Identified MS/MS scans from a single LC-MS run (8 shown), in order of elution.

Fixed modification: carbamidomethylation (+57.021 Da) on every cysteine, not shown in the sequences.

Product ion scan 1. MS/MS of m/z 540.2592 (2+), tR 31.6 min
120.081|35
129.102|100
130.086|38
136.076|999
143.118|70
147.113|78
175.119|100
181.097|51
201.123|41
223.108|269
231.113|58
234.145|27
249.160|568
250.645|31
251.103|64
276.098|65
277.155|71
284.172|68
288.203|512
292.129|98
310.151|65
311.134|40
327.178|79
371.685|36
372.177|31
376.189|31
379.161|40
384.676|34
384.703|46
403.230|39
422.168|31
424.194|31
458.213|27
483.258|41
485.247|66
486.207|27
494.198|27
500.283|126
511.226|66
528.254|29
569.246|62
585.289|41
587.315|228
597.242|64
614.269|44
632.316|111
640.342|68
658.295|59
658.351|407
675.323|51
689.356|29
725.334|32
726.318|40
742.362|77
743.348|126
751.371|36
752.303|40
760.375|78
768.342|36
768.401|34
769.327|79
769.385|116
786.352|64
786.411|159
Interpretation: [Carbamyl]-SYQASPDLR 99%
Annotation:
120.081|35 ?
129.102|100 ?
130.086|38 ?
136.076|999 imm(Y)
143.118|70 ?
147.113|78 ?
175.119|100 y1
181.097|51 ?
201.123|41 ?
223.108|269 ?
231.113|58 ?
234.145|27 ?
249.160|568 ?
250.645|31 y4++
251.103|64 ?
276.098|65 b2-H2O
277.155|71 ?
284.172|68 ?
288.203|512 y2
292.129|98 int(YQ)
310.151|65 ?
311.134|40 ?
327.178|79 ?
371.685|36 ?
372.177|31 ?
376.189|31 ?
379.161|40 ?
384.676|34 ?
384.703|46 y7-H2O++
403.230|39 y3
422.168|31 b3
424.194|31 ?
458.213|27 ?
483.258|41 y4-NH3
485.247|66 ?
486.207|27 ?
494.198|27 ?
500.283|126 y4
511.226|66 ?
528.254|29 ?
569.246|62 ?
585.289|41 ?
587.315|228 y5
597.242|64 ?
614.269|44 ?
632.316|111 ?
640.342|68 y6-H2O
658.295|59 ?
658.351|407 y6
675.323|51 ?
689.356|29 ?
725.334|32 ?
726.318|40 ?
742.362|77 ?
743.348|126 ?
751.371|36 ?
752.303|40 ?
760.375|78 ?
768.342|36 ?
768.401|34 y7-H2O
769.327|79 ?
769.385|116 y7-NH3
786.352|64 ?
786.411|159 y7

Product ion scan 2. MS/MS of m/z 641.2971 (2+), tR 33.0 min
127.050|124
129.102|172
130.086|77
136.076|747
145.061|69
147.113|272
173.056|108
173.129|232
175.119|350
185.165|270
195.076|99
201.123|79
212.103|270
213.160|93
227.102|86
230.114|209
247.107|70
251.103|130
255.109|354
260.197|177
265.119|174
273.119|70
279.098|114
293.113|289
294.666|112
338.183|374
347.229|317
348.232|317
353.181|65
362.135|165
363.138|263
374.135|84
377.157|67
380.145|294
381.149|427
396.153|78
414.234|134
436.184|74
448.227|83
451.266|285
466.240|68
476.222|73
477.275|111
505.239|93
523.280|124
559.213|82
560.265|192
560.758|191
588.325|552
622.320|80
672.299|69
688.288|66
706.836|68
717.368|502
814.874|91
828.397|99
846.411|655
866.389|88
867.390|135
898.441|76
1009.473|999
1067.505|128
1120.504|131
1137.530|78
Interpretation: [Carbamyl]-TQYEEHIYR 99%
Annotation:
127.050|124 ?
129.102|172 ?
130.086|77 ?
136.076|747 imm(Y)
145.061|69 b1
147.113|272 ?
173.056|108 ?
173.129|232 ?
175.119|350 y1
185.165|270 ?
195.076|99 ?
201.123|79 ?
212.103|270 ?
213.160|93 ?
227.102|86 ?
230.114|209 ?
247.107|70 ?
251.103|130 ?
255.109|354 b2-H2O
260.197|177 ?
265.119|174 int(YE-CO)
273.119|70 b2
279.098|114 ?
293.113|289 int(YE)
294.666|112 y4++
338.183|374 y2
347.229|317 ?
348.232|317 ?
353.181|65 ?
362.135|165 ?
363.138|263 ?
374.135|84 ?
377.157|67 ?
380.145|294 ?
381.149|427 ?
396.153|78 int(EEH)
414.234|134 ?
436.184|74 b3
448.227|83 ?
451.266|285 y3
466.240|68 ?
476.222|73 ?
477.275|111 ?
505.239|93 y7++
523.280|124 ?
559.213|82 int(YEEH)
560.265|192 y8-H2O++
560.758|191 y8-NH3++
588.325|552 y4
622.320|80 ?
672.299|69 ?
688.288|66 ?
706.836|68 ?
717.368|502 y5
814.874|91 ?
828.397|99 y6-H2O
846.411|655 y6
866.389|88 ?
867.390|135 ?
898.441|76 ?
1009.473|999 y7
1067.505|128 ?
1120.504|131 y8-NH3
1137.530|78 y8

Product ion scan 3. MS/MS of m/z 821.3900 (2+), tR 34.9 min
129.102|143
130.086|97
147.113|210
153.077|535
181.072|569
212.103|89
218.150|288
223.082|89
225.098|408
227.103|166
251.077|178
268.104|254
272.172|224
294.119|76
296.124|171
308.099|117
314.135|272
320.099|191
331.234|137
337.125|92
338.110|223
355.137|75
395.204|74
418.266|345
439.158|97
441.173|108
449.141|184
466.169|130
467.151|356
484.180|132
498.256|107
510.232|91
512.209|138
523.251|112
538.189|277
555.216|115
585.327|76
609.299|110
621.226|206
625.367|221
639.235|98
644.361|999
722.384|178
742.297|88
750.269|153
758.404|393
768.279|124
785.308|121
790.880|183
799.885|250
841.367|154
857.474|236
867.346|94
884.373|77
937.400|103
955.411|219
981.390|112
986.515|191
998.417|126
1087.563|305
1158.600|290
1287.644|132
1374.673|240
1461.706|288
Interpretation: [Carbamyl]-HSSEATEVNPESLAK 99%
Annotation:
129.102|143 y1-H2O
130.086|97 y1-NH3
147.113|210 y1
153.077|535 a1
181.072|569 b1
212.103|89 int(NP)
218.150|288 y2
223.082|89 ?
225.098|408 ?
227.103|166 int(PE)
251.077|178 ?
268.104|254 b2
272.172|224 ?
294.119|76 ?
296.124|171 int(PES-H2O)
308.099|117 ?
314.135|272 int(PES)
320.099|191 ?
331.234|137 y3
337.125|92 b3-H2O
338.110|223 ?
355.137|75 b3
395.204|74 ?
418.266|345 y4
439.158|97 ?
441.173|108 ?
449.141|184 ?
466.169|130 b4-H2O
467.151|356 ?
484.180|132 b4
498.256|107 int(PESLA)
510.232|91 ?
512.209|138 ?
523.251|112 ?
538.189|277 ?
555.216|115 b5
585.327|76 ?
609.299|110 ?
621.226|206 ?
625.367|221 ?
639.235|98 ?
644.361|999 y6
722.384|178 ?
742.297|88 ?
750.269|153 ?
758.404|393 y7
768.279|124 ?
785.308|121 b7
790.880|183 ?
799.885|250 ?
841.367|154 ?
857.474|236 y8
867.346|94 ?
884.373|77 b8
937.400|103 ?
955.411|219 ?
981.390|112 b9-NH3
986.515|191 y9
998.417|126 b9
1087.563|305 y10
1158.600|290 y11
1287.644|132 y12
1374.673|240 y13
1461.706|288 y14

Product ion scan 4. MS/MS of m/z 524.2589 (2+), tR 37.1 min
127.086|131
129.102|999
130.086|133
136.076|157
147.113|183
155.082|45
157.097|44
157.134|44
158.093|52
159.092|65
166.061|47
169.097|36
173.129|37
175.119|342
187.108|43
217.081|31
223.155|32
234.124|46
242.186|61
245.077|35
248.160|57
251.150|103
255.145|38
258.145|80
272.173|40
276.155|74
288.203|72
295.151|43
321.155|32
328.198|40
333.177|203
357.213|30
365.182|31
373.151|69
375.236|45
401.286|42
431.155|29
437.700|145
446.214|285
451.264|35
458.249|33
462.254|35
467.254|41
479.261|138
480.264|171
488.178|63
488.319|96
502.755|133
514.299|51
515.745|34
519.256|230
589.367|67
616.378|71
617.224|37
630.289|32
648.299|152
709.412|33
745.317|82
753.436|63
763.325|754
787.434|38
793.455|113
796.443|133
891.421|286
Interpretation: [Carbamyl]-LKDEWGEK 99%
Annotation:
127.086|131 ?
129.102|999 a1
130.086|133 y1-NH3
136.076|157 ?
147.113|183 y1
155.082|45 ?
157.097|44 b1
157.134|44 ?
158.093|52 ?
159.092|65 imm(W)
166.061|47 ?
169.097|36 ?
173.129|37 ?
175.119|342 ?
187.108|43 ?
217.081|31 int(DE-CO)
223.155|32 ?
234.124|46 ?
242.186|61 ?
245.077|35 int(DE)
248.160|57 ?
251.150|103 ?
255.145|38 ?
258.145|80 y2-H2O
272.173|40 ?
276.155|74 y2
288.203|72 ?
295.151|43 ?
321.155|32 ?
328.198|40 ?
333.177|203 y3
357.213|30 ?
365.182|31 ?
373.151|69 int(EWG)
375.236|45 ?
401.286|42 ?
431.155|29 int(DEW)
437.700|145 y7-NH3++
446.214|285 y7++
451.264|35 ?
458.249|33 ?
462.254|35 ?
467.254|41 ?
479.261|138 ?
480.264|171 ?
488.178|63 int(DEWG)
488.319|96 ?
502.755|133 ?
514.299|51 ?
515.745|34 precursor-NH3++
519.256|230 y4
589.367|67 ?
616.378|71 ?
617.224|37 ?
630.289|32 y5-H2O
648.299|152 y5
709.412|33 ?
745.317|82 y6-H2O
753.436|63 ?
763.325|754 y6
787.434|38 ?
793.455|113 ?
796.443|133 ?
891.421|286 y7

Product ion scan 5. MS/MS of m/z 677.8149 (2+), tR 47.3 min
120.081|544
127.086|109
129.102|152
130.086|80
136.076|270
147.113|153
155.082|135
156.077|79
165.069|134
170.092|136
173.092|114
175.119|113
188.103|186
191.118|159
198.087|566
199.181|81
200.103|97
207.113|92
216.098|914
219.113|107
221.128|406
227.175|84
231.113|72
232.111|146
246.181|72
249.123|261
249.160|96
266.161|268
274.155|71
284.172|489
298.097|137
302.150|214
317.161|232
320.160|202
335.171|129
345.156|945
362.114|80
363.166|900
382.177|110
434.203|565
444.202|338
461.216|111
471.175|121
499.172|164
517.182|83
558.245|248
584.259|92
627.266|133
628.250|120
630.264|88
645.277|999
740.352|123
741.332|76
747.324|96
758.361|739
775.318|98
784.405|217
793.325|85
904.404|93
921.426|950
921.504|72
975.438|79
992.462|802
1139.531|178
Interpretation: [Carbamyl]-ATFAYISNCHK 99%
Annotation:
120.081|544 imm(F)
127.086|109 ?
129.102|152 y1-H2O
130.086|80 y1-NH3
136.076|270 imm(Y)
147.113|153 y1
155.082|135 ?
156.077|79 ?
165.069|134 ?
170.092|136 ?
173.092|114 ?
175.119|113 ?
188.103|186 a2
191.118|159 int(FA-CO)
198.087|566 b2-H2O
199.181|81 ?
200.103|97 ?
207.113|92 ?
216.098|914 b2
219.113|107 int(FA)
221.128|406 int(TF-CO)
227.175|84 ?
231.113|72 int(TF-H2O)
232.111|146 ?
246.181|72 ?
249.123|261 int(TF)
249.160|96 ?
266.161|268 y2-H2O
274.155|71 ?
284.172|489 y2
298.097|137 int(CH)
302.150|214 int(TFA-H2O)
317.161|232 ?
320.160|202 int(TFA)
335.171|129 a3
345.156|945 b3-H2O
362.114|80 int(SNC)
363.166|900 b3
382.177|110 int(FAY)
434.203|565 b4
444.202|338 y3
461.216|111 y7++
471.175|121 ?
499.172|164 int(SNCH)
517.182|83 ?
558.245|248 y4
584.259|92 ?
627.266|133 y5-H2O
628.250|120 y5-NH3
630.264|88 ?
645.277|999 y5
740.352|123 y6-H2O
741.332|76 y6-NH3
747.324|96 ?
758.361|739 y6
775.318|98 ?
784.405|217 ?
793.325|85 ?
904.404|93 y7-NH3
921.426|950 y7
921.504|72 ?
975.438|79 y8-NH3
992.462|802 y8
1139.531|178 y9

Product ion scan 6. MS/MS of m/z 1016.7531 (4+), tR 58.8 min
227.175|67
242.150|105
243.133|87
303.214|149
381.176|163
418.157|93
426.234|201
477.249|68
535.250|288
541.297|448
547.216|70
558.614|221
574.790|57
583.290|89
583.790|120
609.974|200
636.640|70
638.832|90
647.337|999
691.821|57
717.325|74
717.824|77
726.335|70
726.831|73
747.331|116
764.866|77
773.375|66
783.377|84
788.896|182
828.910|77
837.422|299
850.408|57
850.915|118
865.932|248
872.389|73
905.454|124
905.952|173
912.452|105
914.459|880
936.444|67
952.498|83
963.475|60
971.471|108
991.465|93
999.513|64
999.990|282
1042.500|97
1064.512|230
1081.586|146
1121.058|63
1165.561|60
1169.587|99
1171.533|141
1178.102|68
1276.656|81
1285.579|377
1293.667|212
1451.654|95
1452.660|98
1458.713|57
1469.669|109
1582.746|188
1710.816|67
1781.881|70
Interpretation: [Carbamyl]-SEGTFGIHVAENPSIQLLEGNPGPPADPDGGPRPQADRK 99%
Annotation:
227.175|67 int(LL)
242.150|105 int(IQ)
243.133|87 int(LE)
303.214|149 y2
381.176|163 int(PPAD)
418.157|93 b4
426.234|201 int(PSIQ)
477.249|68 ?
535.250|288 int(PGPPAD)
541.297|448 y10++
547.216|70 b5-H2O
558.614|221 y16+++
574.790|57 ?
583.290|89 ?
583.790|120 ?
609.974|200 y18+++
636.640|70 ?
638.832|90 ?
647.337|999 y12++
691.821|57 b13++
717.325|74 b7-H2O
717.824|77 ?
726.335|70 b14-H2O++
726.831|73 b14-H2O++ M+1
747.331|116 ?
764.866|77 ?
773.375|66 ?
783.377|84 ?
788.896|182 y15++
828.910|77 y16-NH3++
837.422|299 y16++
850.408|57 ?
850.915|118 ?
865.932|248 y17++
872.389|73 b8
905.454|124 y18-H2O++
905.952|173 y18-NH3++
912.452|105 b17++
914.459|880 y18++
936.444|67 ?
952.498|83 ?
963.475|60 ?
971.471|108 ?
991.465|93 ?
999.513|64 ?
999.990|282 y20++
1042.500|97 b10
1064.512|230 y21++
1081.586|146 y10
1121.058|63 y22++
1165.561|60 ?
1169.587|99 ?
1171.533|141 b11
1178.102|68 ?
1276.656|81 ?
1285.579|377 b12
1293.667|212 y12
1451.654|95 b14-H2O
1452.660|98 b14-H2O M+1
1458.713|57 ?
1469.669|109 b14
1582.746|188 b15
1710.816|67 b16
1781.881|70 ?

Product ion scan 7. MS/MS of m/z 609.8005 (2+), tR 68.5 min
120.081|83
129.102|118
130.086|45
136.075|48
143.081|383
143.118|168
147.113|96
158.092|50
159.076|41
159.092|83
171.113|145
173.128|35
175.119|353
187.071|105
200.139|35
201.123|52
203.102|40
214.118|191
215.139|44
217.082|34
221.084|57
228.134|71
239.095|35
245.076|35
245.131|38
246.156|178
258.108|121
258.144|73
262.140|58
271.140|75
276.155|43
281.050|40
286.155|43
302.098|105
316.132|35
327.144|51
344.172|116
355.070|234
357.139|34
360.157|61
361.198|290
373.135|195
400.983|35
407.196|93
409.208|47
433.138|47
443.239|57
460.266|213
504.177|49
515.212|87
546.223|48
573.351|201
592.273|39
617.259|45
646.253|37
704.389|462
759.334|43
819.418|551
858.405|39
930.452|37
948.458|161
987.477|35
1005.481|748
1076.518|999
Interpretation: [Carbamyl]-VAGEDMLVWR 99%
Annotation:
120.081|83 ?
129.102|118 ?
130.086|45 ?
136.075|48 ?
143.081|383 b1
143.118|168 ?
147.113|96 ?
158.092|50 y1-NH3
159.076|41 int(GE-CO)
159.092|83 imm(W)
171.113|145 ?
173.128|35 ?
175.119|353 y1
187.071|105 int(GE)
200.139|35 ?
201.123|52 ?
203.102|40 ?
214.118|191 b2
215.139|44 ?
217.082|34 int(ED-CO)
221.084|57 ?
228.134|71 ?
239.095|35 ?
245.076|35 int(ED)
245.131|38 int(ML)
246.156|178 ?
258.108|121 int(AGE)
258.144|73 ?
262.140|58 ?
271.140|75 b3
276.155|43 ?
281.050|40 ?
286.155|43 int(VW)
302.098|105 int(GED)
316.132|35 ?
327.144|51 ?
344.172|116 y2-NH3
355.070|234 ?
357.139|34 ?
360.157|61 int(DML)
361.198|290 y2
373.135|195 int(AGED)
400.983|35 ?
407.196|93 ?
409.208|47 ?
433.138|47 int(GEDM)
443.239|57 y3-NH3
460.266|213 y3
504.177|49 ?
515.212|87 b5
546.223|48 ?
573.351|201 y4
592.273|39 ?
617.259|45 ?
646.253|37 b6
704.389|462 y5
759.334|43 b7
819.418|551 y6
858.405|39 b8
930.452|37 y7-H2O
948.458|161 y7
987.477|35 y8-H2O
1005.481|748 y8
1076.518|999 y9

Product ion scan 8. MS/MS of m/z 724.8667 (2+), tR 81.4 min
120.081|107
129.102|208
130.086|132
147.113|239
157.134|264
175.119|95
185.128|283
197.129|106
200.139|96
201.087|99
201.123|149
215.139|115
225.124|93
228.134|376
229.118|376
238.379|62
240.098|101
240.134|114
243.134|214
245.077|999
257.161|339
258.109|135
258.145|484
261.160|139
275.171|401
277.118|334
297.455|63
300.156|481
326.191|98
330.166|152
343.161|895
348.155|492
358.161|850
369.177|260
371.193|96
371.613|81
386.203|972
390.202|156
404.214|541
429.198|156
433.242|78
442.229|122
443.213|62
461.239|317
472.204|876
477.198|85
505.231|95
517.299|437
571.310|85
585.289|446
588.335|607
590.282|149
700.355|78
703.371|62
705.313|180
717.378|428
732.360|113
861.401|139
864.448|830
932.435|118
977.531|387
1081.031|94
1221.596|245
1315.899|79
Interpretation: [Carbamyl]-ALDELFEAIEQK 99%
Annotation:
120.081|107 imm(F)
129.102|208 y1-H2O
130.086|132 y1-NH3
147.113|239 y1
157.134|264 int(AI-CO)
175.119|95 ?
185.128|283 int(AI)
197.129|106 ?
200.139|96 a2
201.087|99 int(EA)
201.123|149 int(LD-CO)
215.139|115 int(EL-CO)
225.124|93 int(EL-H2O)
228.134|376 b2
229.118|376 int(LD)
238.379|62 ?
240.098|101 int(EQ-H2O)
240.134|114 ?
243.134|214 int(EL)
245.077|999 int(DE)
257.161|339 y2-H2O
258.109|135 int(EQ)
258.145|484 y2-NH3
261.160|139 int(LF)
275.171|401 y2
277.118|334 int(FE)
297.455|63 ?
300.156|481 ?
326.191|98 ?
330.166|152 ?
343.161|895 b3
348.155|492 int(FEA)
358.161|850 int(LDE)
369.177|260 ?
371.193|96 int(IEQ)
371.613|81 ?
386.203|972 y3-H2O
390.202|156 int(ELF)
404.214|541 y3
429.198|156 ?
433.242|78 ?
442.229|122 int(AIEQ)
443.213|62 int(EAIE)
461.239|317 int(LFEA)
472.204|876 b4
477.198|85 ?
505.231|95 int(DELF)
517.299|437 y4
571.310|85 y5-NH3
585.289|446 b5
588.335|607 y5
590.282|149 ?
700.355|78 y6-NH3
703.371|62 ?
705.313|180 ?
717.378|428 y6
732.360|113 b6
861.401|139 b7
864.448|830 y7
932.435|118 b8
977.531|387 y8
1081.031|94 ?
1221.596|245 y10
1315.899|79 ?

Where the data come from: Organism of origin: Homo sapiens. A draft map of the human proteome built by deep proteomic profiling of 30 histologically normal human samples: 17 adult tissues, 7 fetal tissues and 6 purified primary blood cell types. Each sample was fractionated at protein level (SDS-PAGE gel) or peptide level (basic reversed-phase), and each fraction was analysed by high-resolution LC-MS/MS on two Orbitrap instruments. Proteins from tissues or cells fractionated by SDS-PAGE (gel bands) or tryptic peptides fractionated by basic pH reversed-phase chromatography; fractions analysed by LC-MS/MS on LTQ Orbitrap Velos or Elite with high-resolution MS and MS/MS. Sample conditions: clinical group: histologically normal; time: adult; material: CD4+ T cells; extract: basic reversed-phase peptide fractionation; method: basic reversed-phase fractionation, LTQ Orbitrap Elite; fraction: 10. Proteolytic enzyme: trypsin. Peptides were fragmented with HCD.